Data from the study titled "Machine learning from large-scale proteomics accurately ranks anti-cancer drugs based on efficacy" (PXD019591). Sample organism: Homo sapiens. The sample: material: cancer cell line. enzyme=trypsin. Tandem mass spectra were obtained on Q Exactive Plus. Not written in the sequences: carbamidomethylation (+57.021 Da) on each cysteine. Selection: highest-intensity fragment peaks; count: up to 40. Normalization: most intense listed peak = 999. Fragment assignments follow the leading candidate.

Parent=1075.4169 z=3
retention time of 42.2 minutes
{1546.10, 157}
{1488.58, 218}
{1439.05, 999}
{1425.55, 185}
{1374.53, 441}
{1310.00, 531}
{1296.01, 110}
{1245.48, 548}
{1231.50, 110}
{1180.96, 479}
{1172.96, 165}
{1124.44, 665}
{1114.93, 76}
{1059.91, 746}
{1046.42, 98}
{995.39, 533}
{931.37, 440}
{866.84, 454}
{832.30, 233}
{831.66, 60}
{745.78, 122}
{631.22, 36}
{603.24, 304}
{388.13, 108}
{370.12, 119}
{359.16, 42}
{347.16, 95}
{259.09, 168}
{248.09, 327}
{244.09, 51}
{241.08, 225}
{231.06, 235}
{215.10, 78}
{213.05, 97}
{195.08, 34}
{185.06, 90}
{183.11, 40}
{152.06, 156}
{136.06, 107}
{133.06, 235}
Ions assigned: y1 +N = 133.06; y2 +D = 248.09; y3 +V = 347.16; b3 +SRD = 359.16; b5 +ED = 603.24; b7 +ND = 832.30; b12^2 = 745.78; b14^2 +LE = 866.84; b15^2 +E = 931.37; b18^2 +EEQ = 1124.44; y2-NH3 = 231.06; y20-H2O^2 = 1245.48; b19-NH3^2 = 1172.96; int. EEE-H2O = 370.12; int. EEE = 388.13
Top hit: SRDEDNDEDEERLEEEEQNEEEEVDN [90%]
Error: -0.5 ppm
Share of listed intensity explained: 41%
Bonds covered: 10 of 25
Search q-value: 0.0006
From protein: DNA polymerase epsilon subunit 3 (POLE3, Q9NRF9)
Residues: 122-147
Organism: Homo sapiens